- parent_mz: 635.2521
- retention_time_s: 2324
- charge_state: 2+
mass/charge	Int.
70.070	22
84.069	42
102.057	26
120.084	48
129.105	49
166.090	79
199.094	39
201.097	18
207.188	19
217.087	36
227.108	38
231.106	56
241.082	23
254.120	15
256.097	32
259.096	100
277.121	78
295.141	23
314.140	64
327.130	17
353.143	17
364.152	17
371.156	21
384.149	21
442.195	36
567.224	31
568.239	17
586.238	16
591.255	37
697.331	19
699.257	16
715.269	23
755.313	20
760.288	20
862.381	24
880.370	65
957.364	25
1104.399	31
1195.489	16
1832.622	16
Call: EEMPESGAGSEF
Probability: 0.90
Competing matches: -
PTMs: none; Matched intensity: 32%; Bond coverage: 4 of 11; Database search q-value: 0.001; Protein: General transcription factor IIF subunit 1 (GTF2F1, P35269); Position in protein: 60-71; Species: Homo sapiens; Neutral mass: 1268.490 Da; Order taken from the database: P4-G7, A8-E11
Peaks accounted for: [(880.370, "y9+"), (259.096, "b2+"), (760.288, "b7+"), (1104.399, "b11+"), (277.121, "y2-H2O+"), (364.152, "y3-H2O+"), (241.082, "b2-H2O+"), (957.364, "b10-H2O+"), (371.156, "int PESG"), (442.195, "int PESGA")]

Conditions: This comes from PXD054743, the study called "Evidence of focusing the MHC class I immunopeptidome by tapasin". Derived from Homo sapiens. Sample details: strain: LCL 721.220; material: B-lymphoblast cell line; genotype: HLA-B*44:05 with tapasin; extract: MHC class I immunoaffinity purified peptides, acid eluted; fraction: 2. Digestion protocol: none (no protease). Measurements were performed with TripleTOF 5600 as the instrument.